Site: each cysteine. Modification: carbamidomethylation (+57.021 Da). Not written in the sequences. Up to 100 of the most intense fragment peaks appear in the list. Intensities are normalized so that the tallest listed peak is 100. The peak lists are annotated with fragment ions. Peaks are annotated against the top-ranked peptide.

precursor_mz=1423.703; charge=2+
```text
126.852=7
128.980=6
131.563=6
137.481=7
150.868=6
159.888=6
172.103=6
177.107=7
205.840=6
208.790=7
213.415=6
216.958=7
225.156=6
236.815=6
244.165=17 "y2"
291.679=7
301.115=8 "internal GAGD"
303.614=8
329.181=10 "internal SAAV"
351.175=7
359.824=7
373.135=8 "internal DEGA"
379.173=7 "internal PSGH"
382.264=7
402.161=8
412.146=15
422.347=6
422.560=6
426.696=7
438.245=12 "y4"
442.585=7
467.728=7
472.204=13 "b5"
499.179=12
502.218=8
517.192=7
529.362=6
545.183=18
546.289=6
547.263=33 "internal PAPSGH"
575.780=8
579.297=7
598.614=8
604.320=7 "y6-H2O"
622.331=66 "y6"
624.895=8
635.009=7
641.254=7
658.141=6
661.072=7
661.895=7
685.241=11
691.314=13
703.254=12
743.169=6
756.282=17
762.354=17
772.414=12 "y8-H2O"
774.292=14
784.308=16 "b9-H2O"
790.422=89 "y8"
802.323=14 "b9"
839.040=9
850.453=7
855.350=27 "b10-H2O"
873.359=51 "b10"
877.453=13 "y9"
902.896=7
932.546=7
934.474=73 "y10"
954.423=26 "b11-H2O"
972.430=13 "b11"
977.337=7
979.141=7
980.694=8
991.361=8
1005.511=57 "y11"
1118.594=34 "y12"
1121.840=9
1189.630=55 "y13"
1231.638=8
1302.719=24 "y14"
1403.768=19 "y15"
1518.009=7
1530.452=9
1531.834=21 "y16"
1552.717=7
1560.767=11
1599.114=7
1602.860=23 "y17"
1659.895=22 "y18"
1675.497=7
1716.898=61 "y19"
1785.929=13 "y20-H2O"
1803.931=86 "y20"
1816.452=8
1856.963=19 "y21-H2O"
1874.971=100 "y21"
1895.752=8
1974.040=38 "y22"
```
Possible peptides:
1) VDEGAGDSAAVASGGAQTLALAGSPAPSGHPK (almost certain, 99%)
PTMs: none | Elemental formula: C119H192N36O45 | Calculated mass: 2845.3842 Da | Bonds covered: 20 of 31 | Source protein: Opioid growth factor receptor (OGFR, Q9NZT2) | Position in protein: 461-492

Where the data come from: The specimen is from Homo sapiens. The protease here was trypsin. Precursors were fragmented using HCD.